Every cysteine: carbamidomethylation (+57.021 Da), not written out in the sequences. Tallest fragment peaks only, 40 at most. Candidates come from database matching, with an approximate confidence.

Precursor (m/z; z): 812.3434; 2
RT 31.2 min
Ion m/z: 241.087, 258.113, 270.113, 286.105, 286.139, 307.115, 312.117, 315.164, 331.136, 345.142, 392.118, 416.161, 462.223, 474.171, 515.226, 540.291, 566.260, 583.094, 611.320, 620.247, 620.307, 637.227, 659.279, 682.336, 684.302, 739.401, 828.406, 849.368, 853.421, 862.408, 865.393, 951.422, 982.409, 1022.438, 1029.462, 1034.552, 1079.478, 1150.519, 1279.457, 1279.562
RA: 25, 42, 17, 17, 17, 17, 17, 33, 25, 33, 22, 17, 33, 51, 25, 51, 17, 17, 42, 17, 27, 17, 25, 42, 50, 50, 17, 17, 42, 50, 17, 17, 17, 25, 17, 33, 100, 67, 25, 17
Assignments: {"258.113": "int(EAG)", "315.164": "y3-H2O", "345.142": "b3", "462.223": "y4", "862.408": "y8", "1022.438": "y9", "1079.478": "y10", "1150.519": "y11", "1279.562": "y12"}
Rank 1: SEQEAGCLESAEEGK - probable
Elemental formula: C63H102N18O30S
Theoretical neutral mass: 1622.6730 Da
Precursor error: -0.5 ppm
Explained intensity: 33%
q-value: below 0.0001
Precursor neutral mass: 1622.672 Da
Residues whose order the peaks leave open: S1-Q3, L8-A11, E12-K15

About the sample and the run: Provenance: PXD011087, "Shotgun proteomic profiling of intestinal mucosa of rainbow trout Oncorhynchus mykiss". The sample was sourced from Oncorhynchus mykiss. Recorded for this sample: material: posterior intestinal mucosa; treatment: mock exposure (sterile tryptic soya broth); time: 3 days post exposure; extract: FASP tryptic digest. Protease: trypsin. MS/MS acquired on TripleTOF 5600.